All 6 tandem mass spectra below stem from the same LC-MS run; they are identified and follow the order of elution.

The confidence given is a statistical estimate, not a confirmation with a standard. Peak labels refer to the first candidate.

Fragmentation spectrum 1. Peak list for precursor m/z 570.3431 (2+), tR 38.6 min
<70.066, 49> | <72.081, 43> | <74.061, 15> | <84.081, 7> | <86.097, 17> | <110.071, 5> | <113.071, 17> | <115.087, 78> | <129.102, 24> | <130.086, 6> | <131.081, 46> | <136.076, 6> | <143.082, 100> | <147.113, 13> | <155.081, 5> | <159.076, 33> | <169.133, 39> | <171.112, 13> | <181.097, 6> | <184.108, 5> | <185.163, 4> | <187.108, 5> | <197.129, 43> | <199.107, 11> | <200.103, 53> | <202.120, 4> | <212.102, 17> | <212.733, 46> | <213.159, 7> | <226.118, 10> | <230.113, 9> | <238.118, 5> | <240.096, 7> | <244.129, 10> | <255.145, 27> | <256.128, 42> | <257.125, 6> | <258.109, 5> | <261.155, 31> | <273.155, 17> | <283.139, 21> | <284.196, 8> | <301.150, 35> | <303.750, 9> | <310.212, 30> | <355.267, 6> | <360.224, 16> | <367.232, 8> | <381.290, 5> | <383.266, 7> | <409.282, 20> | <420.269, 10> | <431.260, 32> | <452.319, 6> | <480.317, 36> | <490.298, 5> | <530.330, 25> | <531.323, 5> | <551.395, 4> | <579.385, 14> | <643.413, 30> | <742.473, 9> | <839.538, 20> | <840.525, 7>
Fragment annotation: 70.066 is imm(P) | 72.081 is imm(V) | 74.061 is imm(T) | 84.081 is imm(K-NH3) | 86.097 is imm(L/I) | 115.087 is a2 | 129.102 is y1-H2O | 130.086 is y1-NH3 | 131.081 is internal GT-CO | 143.082 is b2 | 147.113 is y1 | 159.076 is internal GT | 169.133 is internal PV-CO | 171.112 is internal VA | 181.097 is internal TP-H2O | 185.163 is internal VI-CO | 197.129 is internal PV | 199.107 is internal TP | 200.103 is b3 | 212.102 is internal AGT-H2O | 213.159 is internal VI | 230.113 is internal AGT | 238.118 is internal GTP-H2O | 244.129 is y2-NH3 | 256.128 is internal GTP | 261.155 is y2 | 273.155 is a4 | 283.139 is b4-H2O | 284.196 is internal IVA | 301.150 is b4 | 310.212 is internal PVI | 360.224 is y3 | 383.266 is internal VIVA | 409.282 is internal PVIV | 420.269 is y8²⁺ | 431.260 is y4 | 480.317 is internal PVIVA | 490.298 is y10-H2O²⁺ | 530.330 is y5 | 579.385 is internal PVIVAV | 643.413 is y6 | 839.538 is y8
Peptide candidates:
  AAGTPVIVAVNK | 99%
From protein: Translation initiation factor IF-2 (infB, A0ABM9MM95)

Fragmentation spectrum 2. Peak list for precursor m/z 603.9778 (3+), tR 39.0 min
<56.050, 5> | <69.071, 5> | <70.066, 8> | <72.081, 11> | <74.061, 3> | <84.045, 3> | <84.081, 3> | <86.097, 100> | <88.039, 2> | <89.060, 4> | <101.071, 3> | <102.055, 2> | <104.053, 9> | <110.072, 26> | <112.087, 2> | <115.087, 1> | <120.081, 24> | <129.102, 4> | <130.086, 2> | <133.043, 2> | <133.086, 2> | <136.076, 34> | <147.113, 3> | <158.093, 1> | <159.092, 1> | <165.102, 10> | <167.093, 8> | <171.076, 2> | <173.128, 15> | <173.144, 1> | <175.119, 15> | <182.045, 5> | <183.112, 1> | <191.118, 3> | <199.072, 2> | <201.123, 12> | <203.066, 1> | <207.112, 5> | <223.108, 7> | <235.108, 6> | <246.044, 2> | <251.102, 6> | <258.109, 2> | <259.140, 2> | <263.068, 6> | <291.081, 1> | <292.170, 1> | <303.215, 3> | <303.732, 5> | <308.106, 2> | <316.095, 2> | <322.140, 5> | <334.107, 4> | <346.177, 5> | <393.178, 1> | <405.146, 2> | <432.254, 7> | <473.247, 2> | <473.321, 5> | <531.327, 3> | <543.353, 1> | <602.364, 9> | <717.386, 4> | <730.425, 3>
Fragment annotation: 84.045 is imm(E-H2O) | 84.081 is imm(K-NH3) | 86.097 is imm(L/I) | 88.039 is imm(D) | 101.071 is imm(Q) | 102.055 is imm(E) | 104.053 is imm(M) | 112.087 is imm(R-NH3) | 136.076 is imm(Y) | 158.093 is y1-NH3 | 173.128 is a2 | 175.119 is y1 | 183.112 is b2-H2O | 201.123 is b2 | 207.112 is internal YA-CO | 223.108 is internal SY-CO | 235.108 is internal YA | 251.102 is internal SY | 258.109 is internal QE | 263.068 is internal DM(+15.99) | 303.215 is y2 | 322.140 is internal SYA | 334.107 is internal ADM(+15.99) | 346.177 is b3-H2O | 393.178 is internal SYAA | 405.146 is internal AADM(+15.99) | 473.321 is y4 | 602.364 is y5 | 730.425 is y6
Peptide candidates:
  ISYAADM(+15.99)AQLQEGLKR | 90%

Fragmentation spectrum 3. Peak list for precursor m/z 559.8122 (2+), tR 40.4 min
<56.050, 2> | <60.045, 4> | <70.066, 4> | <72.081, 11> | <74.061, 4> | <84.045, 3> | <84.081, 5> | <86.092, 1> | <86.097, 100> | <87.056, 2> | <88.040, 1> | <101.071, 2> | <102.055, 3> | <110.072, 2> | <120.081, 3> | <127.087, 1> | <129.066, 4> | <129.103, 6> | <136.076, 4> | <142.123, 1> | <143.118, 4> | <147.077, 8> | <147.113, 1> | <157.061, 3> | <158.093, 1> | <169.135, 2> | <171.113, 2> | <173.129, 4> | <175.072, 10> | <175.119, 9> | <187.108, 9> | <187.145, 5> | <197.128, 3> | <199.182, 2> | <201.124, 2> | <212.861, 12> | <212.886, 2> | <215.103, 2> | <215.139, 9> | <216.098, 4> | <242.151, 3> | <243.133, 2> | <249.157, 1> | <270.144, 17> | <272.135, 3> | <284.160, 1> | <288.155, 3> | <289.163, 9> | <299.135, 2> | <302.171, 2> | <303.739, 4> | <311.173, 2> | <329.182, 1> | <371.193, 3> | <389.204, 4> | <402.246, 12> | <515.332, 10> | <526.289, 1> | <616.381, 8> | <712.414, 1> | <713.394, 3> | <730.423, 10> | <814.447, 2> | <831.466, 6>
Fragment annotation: 60.045 is a1 | 74.061 is imm(T) | 86.097 is imm(L/I) | 87.056 is imm(N) | 147.077 is a2 | 157.061 is b2-H2O | 158.093 is y1-NH3 | 173.129 is internal SL-CO | 175.072 is b2 | 175.119 is y1 | 187.145 is internal LT-CO | 197.128 is internal LT-H2O | 201.124 is internal SL | 215.139 is internal LT | 216.098 is internal TN | 270.144 is b3-H2O | 272.135 is y2-NH3 | 284.160 is internal SLT-H2O | 288.155 is b3 | 289.163 is y2 | 302.171 is internal SLT | 311.173 is internal LTN-H2O | 329.182 is internal LTN | 371.193 is b4-H2O | 389.204 is b4 | 402.246 is y3 | 515.332 is y4 | 616.381 is y5 | 712.414 is y6-H2O | 713.394 is y6-NH3 | 730.423 is y6 | 814.447 is y7-NH3 | 831.466 is y7
Peptide candidates:
  SSLTNTLINR | 99%
From protein: Probable GTP-binding protein EngB (engB, A0ABN9YQ05)

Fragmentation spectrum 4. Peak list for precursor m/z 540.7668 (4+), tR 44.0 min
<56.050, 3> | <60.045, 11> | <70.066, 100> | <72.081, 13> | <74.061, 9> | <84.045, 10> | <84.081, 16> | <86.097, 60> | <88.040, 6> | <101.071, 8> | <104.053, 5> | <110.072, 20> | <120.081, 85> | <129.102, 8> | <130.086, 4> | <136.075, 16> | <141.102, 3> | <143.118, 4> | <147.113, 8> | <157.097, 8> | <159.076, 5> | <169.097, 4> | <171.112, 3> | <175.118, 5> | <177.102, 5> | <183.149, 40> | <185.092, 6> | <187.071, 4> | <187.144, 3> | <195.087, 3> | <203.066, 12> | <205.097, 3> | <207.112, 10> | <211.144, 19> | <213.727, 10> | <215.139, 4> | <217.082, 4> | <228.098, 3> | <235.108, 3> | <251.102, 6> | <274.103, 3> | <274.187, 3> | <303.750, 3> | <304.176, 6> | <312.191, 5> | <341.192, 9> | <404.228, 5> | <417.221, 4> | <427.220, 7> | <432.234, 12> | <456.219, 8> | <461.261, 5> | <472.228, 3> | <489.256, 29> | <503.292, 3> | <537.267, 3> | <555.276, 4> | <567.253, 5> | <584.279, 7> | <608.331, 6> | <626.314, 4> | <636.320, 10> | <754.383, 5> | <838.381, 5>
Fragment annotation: 60.045 is imm(S) | 70.066 is imm(P) | 74.061 is y1²⁺ | 84.045 is imm(Q-NH3) | 84.081 is imm(K-NH3) | 86.097 is imm(L/I) | 88.040 is imm(D) | 101.071 is imm(Q) | 110.072 is imm(H) | 120.081 is imm(F) | 129.102 is y1-H2O | 130.086 is y1-NH3 | 141.102 is internal AP-CO | 143.118 is internal GI-CO | 147.113 is y1 | 159.076 is internal DA-CO | 169.097 is internal AP | 171.112 is internal GI | 177.102 is internal GF-CO | 183.149 is internal PL-CO | 187.071 is internal DA | 187.144 is internal LT-CO | 195.087 is internal GH | 203.066 is internal SD | 205.097 is internal GF | 207.112 is internal FS-CO | 211.144 is internal PL | 215.139 is internal LT | 217.082 is internal TD | 235.108 is internal FS | 274.103 is internal SDA | 304.176 is b2 | 312.191 is internal PLT | 341.192 is y3 | 427.220 is internal PLTD | 432.234 is b3 | 456.219 is y4 | 461.261 is a4 | 472.228 is b4-NH3 | 489.256 is b4 | 555.276 is internal PLTDAG | 567.253 is y5-NH3 | 584.279 is y5 | 608.331 is a5 | 626.314 is y12²⁺ | 636.320 is b5 | 754.383 is y7 | 838.381 is b7
Peptide candidates:
  RFQGFSDAPLTDAGIQDGHK | 99%
From protein: Broad specificity phosphatase PhoE (PhoE) (FTRO_0060940, A0A3F3H0P5)

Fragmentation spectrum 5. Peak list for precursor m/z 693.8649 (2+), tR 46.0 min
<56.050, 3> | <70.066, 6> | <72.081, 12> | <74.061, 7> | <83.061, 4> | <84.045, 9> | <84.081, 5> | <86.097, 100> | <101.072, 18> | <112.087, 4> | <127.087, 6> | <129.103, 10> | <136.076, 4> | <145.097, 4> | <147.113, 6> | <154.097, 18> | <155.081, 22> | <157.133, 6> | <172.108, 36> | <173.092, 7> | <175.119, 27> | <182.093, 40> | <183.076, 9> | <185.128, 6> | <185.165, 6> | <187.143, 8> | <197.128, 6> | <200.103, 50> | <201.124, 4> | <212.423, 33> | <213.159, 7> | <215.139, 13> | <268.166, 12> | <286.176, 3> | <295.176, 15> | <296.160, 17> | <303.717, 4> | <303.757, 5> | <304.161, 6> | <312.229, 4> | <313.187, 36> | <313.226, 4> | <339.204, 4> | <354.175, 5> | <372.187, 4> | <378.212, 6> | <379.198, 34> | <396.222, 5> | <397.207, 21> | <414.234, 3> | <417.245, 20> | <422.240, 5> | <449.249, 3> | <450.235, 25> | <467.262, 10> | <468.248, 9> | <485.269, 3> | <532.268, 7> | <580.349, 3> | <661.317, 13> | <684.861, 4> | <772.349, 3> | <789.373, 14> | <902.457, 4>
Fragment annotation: 74.061 is imm(T) | 84.045 is imm(E-H2O) | 86.097 is imm(L/I) | 101.072 is a1 | 112.087 is imm(R-NH3) | 145.097 is internal TA-CO | 155.081 is internal TA-H2O | 157.133 is internal AL-CO | 172.108 is a2 | 173.092 is internal TA | 175.119 is y1 | 182.093 is b2-H2O | 183.076 is b2-NH3 | 185.128 is internal AL | 187.143 is internal LT-CO | 197.128 is internal LT-H2O | 200.103 is b2 | 215.139 is internal LT | 268.166 is internal ALT-H2O | 286.176 is internal ALT | 295.176 is b3-H2O | 296.160 is b3-NH3 | 304.161 is y2 | 313.187 is b3 | 396.222 is b4-H2O | 397.207 is b4-NH3 | 414.234 is b4 | 417.245 is y3 | 467.262 is b5-H2O | 468.248 is b5-NH3 | 485.269 is b5 | 532.268 is y4 | 580.349 is b6-H2O | 661.317 is y5 | 684.861 is precursor-H2O²⁺ | 772.349 is y6-NH3 | 789.373 is y6 | 902.457 is y7
Peptide candidates:
  QALTAIQEDIER | 99%
From protein: Peptide chain release factor 2 (prfB, A0A3F3H475)

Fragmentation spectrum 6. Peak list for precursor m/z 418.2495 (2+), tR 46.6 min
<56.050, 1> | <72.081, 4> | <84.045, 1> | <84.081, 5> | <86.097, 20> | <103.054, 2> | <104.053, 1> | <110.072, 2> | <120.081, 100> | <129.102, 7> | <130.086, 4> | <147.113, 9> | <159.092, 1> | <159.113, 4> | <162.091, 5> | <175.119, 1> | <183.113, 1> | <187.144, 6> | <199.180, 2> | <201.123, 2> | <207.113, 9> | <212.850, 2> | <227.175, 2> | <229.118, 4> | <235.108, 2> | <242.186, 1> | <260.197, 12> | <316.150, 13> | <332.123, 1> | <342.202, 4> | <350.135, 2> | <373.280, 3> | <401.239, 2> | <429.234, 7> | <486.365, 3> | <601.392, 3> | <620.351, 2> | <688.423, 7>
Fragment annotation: 84.081 is imm(K-NH3) | 86.097 is imm(L/I) | 120.081 is imm(F) | 129.102 is y1-H2O | 130.086 is y1-NH3 | 147.113 is y1 | 199.180 is internal LI-CO | 201.123 is internal DL-CO | 207.113 is a2 | 227.175 is internal LI | 229.118 is internal DL | 235.108 is b2 | 242.186 is y2-H2O | 260.197 is y2 | 316.150 is internal SDL | 332.123 is b3-H2O | 342.202 is internal DLI | 350.135 is b3 | 373.280 is y3 | 429.234 is internal SDLI | 486.365 is y4 | 601.392 is y5 | 688.423 is y6
Peptide candidates:
  FSDLIIK | 99%
From protein: Metal-binding protein (FTRO_0060230, A0A3F3H3W4)

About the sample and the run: The sample analysed here came from Fructobacillus tropaeoli. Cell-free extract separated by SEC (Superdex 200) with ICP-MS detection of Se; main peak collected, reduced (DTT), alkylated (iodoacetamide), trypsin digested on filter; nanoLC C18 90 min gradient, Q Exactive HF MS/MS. Experimental condition: strain: CRL 2034; material: cell-free extract; medium: MRSf; time: 24 h growth; extract: size-exclusion chromatography selenium peak fraction, trypsin digest. The protease here was trypsin. Instrument: Q Exactive HF; fragmentation: HCD.